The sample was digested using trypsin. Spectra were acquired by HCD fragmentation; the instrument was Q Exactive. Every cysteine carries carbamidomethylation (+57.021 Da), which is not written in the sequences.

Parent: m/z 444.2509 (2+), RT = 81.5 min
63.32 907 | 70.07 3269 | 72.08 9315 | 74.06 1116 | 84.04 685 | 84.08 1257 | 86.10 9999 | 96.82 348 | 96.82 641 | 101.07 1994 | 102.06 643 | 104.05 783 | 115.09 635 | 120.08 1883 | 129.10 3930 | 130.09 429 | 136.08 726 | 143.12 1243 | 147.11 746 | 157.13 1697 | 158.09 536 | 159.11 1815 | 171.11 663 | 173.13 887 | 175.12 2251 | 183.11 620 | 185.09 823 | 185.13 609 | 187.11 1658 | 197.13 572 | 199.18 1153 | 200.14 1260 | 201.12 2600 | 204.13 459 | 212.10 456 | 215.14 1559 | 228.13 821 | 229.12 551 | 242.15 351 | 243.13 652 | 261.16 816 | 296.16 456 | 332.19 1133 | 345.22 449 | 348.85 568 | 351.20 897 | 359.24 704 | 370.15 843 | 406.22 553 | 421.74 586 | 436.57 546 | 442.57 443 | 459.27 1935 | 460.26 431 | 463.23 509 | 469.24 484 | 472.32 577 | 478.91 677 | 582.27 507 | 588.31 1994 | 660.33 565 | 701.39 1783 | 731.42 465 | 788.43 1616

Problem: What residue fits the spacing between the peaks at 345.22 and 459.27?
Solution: gap=114.05; residue=asparagine (N); residue mass=114.04

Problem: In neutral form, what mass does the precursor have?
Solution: A neutral mass of 886.487 Da follows from (m/z − 1.00728) × 2.

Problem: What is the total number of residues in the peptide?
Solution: Residue count: 8.

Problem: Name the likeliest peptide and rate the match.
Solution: {"VSLENGLR": "99%"}

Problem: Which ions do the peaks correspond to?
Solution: y1 at 175.12 | y3 at 345.22 | y4 at 459.27 | y5 at 588.31 | y6 at 701.39 | y6++ at 351.20 | y7 at 788.43 | b2 at 187.11 | y1-NH3 at 158.09 | a2 at 159.11 | internal GL-CO at 143.12 | internal GL at 171.11 | internal SL-CO at 173.13 | internal SL-H2O at 183.11 | internal SL at 201.12 | internal LE-CO at 215.14 | internal LE at 243.13 | Imm-V at 72.08 | Imm-E-H2O at 84.04 | Imm-L/I at 86.10 | Imm-E at 102.06